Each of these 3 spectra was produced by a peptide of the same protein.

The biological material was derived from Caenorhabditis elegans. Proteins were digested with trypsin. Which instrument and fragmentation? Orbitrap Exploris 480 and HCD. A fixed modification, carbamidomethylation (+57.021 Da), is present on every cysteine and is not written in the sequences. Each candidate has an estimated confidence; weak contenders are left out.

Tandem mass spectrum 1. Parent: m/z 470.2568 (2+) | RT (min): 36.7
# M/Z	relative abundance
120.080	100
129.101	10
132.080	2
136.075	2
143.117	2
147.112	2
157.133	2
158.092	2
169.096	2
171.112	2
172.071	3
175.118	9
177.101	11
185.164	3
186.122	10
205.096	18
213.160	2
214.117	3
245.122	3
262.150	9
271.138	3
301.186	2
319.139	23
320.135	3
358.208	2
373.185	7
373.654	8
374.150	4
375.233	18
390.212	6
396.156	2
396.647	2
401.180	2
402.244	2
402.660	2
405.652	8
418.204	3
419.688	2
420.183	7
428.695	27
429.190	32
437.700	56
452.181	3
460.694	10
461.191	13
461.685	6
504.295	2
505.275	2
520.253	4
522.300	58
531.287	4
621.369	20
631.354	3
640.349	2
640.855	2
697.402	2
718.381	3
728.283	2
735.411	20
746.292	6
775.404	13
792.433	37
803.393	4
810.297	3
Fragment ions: 175.118 (y1 +R) | 262.150 (y2 +S) | 375.233 (y3 +I) | 522.300 (y4 +F) | 621.369 (y5 +V) | 735.411 (y6 +N) | 792.433 (y7 +G) | 205.096 (b2 +FG) | 319.139 (b3 +N) | 418.204 (b4 +V) | 158.092 (y1-NH3) | 245.122 (y2-NH3) | 358.208 (y3-NH3) | 504.295 (y4-H2O) | 505.275 (y4-NH3) | 718.381 (y6-NH3) | 775.404 (y7-NH3) | 401.180 (b4-NH3) | 177.101 (a2) | 390.212 (a4) | 172.071 (internal GN) | 186.122 (internal NV-CO) | 214.117 (internal NV) | 271.138 (internal GNV) | 120.080 (Imm-F)
Possible identities:
1. FGNVFISR, 0.99

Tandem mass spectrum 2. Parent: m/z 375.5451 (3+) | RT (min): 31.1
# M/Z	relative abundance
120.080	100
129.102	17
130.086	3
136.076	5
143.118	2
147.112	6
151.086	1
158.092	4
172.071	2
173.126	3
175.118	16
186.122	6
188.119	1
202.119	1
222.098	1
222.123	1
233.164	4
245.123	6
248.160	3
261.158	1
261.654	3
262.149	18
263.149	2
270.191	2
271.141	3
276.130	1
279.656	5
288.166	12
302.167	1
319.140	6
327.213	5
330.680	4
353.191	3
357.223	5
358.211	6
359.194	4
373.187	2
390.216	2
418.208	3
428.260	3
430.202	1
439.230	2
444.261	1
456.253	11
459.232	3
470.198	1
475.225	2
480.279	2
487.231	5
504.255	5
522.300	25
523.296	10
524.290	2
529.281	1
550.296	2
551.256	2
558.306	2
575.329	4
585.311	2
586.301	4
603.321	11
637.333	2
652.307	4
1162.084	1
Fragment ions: 175.118 (y1 +R) | 262.149 (y2 +S) | 188.119 (y3 2+ +I) | 522.300 (y4 +F) | 261.654 (y4 2+) | 186.122 (b2 +GK) | 390.216 (b4 +FG) | 504.255 (b5 +N) | 603.321 (b6 +V) | 302.167 (b6 2+) | 158.092 (y1-NH3) | 245.123 (y2-NH3) | 357.223 (y3-H2O) | 358.211 (y3-NH3) | 373.187 (b4-NH3) | 487.231 (b5-NH3) | 585.311 (b6-H2O) | 586.301 (b6-NH3) | 575.329 (a6) | 172.071 (internal GN) | 233.164 (internal FI-CO) | 261.158 (internal FI) | 271.141 (internal GNV) | 319.140 (internal FGN) | 418.208 (internal FGNV) | 120.080 (Imm-F)
Possible identities:
1. GKFGNVFISR, 0.99

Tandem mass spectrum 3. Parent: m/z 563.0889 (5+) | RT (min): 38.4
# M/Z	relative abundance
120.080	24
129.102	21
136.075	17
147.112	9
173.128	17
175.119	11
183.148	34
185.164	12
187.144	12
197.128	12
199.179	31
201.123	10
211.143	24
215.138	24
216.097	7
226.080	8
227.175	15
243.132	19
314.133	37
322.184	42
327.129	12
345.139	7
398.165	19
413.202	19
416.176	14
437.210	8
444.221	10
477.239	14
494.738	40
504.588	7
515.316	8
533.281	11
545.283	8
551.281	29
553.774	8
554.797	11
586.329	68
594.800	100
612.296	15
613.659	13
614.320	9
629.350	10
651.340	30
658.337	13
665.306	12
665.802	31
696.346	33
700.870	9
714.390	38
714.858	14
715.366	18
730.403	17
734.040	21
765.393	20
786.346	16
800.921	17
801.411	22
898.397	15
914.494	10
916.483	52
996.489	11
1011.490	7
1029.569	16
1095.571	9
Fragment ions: 175.119 (y1 +R) | 322.184 (y5 2+) | 444.221 (y7 2+ +ED) | 494.738 (y8 2+ +T) | 551.281 (y9 2+ +L) | 594.800 (y10 2+ +S) | 651.340 (y11 2+ +I) | 700.870 (y12 2+ +V) | 765.393 (y13 2+ +E) | 800.921 (y14 2+ +A) | 696.346 (y18 3+) | 734.040 (y19 3+ +I) | 345.139 (b3 +ENT) | 416.176 (b4 +A) | 612.296 (b6 +PV) | 226.080 (b2-H2O) | 327.129 (b3-H2O) | 398.165 (b4-H2O) | 216.097 (a2)
Possible identities:
1. ENTAPVIDDQKAEVISLTEDSRPQR, 0.99

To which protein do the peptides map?
Aurora kinase (air-1, G5EDL3).

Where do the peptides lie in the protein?
ENTAPVIDDQKAEVISLTEDSRPQR (5-29), GKFGNVFISR (53-62), FGNVFISR (55-62).

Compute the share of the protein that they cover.
Together they cover 35 out of 326 residues (11%).